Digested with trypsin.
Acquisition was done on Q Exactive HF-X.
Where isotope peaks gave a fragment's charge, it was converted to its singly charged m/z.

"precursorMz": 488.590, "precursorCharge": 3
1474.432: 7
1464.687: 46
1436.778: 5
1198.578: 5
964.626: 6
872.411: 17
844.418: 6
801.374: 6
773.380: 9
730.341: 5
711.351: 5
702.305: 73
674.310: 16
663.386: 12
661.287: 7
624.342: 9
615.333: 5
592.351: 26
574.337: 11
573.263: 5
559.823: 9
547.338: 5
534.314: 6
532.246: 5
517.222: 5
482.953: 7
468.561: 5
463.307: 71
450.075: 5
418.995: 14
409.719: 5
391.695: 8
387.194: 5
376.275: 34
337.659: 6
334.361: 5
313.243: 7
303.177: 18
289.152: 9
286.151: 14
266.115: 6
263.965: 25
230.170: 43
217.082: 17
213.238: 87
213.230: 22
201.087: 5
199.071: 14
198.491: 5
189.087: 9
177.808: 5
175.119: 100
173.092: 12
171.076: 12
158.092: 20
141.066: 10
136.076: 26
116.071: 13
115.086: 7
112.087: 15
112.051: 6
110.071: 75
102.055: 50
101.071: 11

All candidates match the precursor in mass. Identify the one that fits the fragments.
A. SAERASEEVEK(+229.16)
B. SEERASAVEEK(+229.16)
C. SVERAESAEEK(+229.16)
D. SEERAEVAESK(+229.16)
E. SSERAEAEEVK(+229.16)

D: SEERAEVAESK(+229.16).

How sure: 99%
Fragment assignments: 376.275 is y1 | 463.307 is y2 | 592.351 is y3 | 663.386 is y4 | 559.823 is y8++ | 624.342 is y9++ | 217.082 is b2 | 573.263 is b5 | 702.305 is b6 | 801.374 is b7 | 872.411 is b8 | 574.337 is y3-H2O | 615.333 is y9-H2O++ | 199.071 is b2-H2O | 189.087 is a2 | 674.310 is a6 | 773.380 is a7 | 844.418 is a8 | 102.055 is immonium E | 112.087 is immonium R-NH3 | 230.170 is intact tag